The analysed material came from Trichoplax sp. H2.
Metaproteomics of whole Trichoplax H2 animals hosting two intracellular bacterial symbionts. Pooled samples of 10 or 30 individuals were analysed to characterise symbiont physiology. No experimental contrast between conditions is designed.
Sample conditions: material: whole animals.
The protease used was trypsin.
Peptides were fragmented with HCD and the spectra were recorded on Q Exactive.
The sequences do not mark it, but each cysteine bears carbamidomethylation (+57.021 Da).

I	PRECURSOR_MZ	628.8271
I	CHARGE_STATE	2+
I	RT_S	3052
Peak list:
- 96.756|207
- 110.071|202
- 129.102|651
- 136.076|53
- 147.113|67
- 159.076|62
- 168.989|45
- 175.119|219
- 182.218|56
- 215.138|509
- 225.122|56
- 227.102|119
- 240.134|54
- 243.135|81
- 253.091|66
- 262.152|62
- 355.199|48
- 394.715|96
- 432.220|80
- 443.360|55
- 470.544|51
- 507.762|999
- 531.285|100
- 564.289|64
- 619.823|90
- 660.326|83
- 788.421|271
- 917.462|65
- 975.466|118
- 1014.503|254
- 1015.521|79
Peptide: ELPEKEVQER (confidence 99%)
Modifications: none | Formula: C53H89N15O20 | Theoretical neutral mass: 1255.6408 Da | Intensity explained: 61% | From protein: Reticulocalbin-3 (TRIADDRAFT_37183, B3RNM3) | Observed mass: 1255.640 Da
Explained peaks: 175.12 is y1+, 215.14 is a2+, 225.12 is b2-H2O+, 227.10 is internal PE, 243.14 is b2+, 394.72 is y6++, 432.22 is y3+, 507.76 is y8++, 531.29 is y4+, 619.82 is precursor-H2O++, 660.33 is y5+, 788.42 is y6+, 917.46 is y7+, 1014.50 is y8+